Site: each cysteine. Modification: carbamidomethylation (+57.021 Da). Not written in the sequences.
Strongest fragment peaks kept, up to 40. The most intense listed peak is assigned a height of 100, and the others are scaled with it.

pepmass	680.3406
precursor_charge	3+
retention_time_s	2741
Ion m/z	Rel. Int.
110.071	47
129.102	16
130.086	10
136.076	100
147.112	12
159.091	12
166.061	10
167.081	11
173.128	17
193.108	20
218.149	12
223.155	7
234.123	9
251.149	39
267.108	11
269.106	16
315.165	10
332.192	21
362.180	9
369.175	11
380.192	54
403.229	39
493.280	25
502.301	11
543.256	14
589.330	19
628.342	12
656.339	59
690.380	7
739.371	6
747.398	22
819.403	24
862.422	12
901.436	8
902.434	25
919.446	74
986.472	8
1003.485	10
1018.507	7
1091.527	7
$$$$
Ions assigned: y1 = 147.112, y2 = 218.149, y3 = 332.192, y4 = 403.229, y5 = 502.301, y6 = 589.330, y7 = 690.380, y8 = 747.398, y9 = 862.422, y10 = 919.446, y11 = 1018.507, b2 = 251.149, b3 = 380.192, b4 = 493.280, b5 = 656.339, b6 = 819.403, y1-H2O = 129.102, y1-NH3 = 130.086, y3-NH3 = 315.165, y10-H2O = 901.436, b3-H2O = 362.180, b7-H2O = 902.434, b8-H2O = 1003.485, a2 = 223.155, a5 = 628.342, HE internal = 267.108, HELY internal = 543.256, Imm-H = 110.071, Imm-Y = 136.076
Rank 1: LHELYYTTVGN[Deamidated]GTSVANAK [0.99]
Calculated mass: 2038.0007 Da
Error: -0.4 ppm
Bonds covered: 16 of 18
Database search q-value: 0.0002
Order taken from the database: L1-H2

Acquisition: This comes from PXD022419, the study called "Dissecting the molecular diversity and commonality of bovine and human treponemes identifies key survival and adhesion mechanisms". The sample: material: cell pellet. Proteolysis was carried out with trypsin. Instrument | Q Exactive.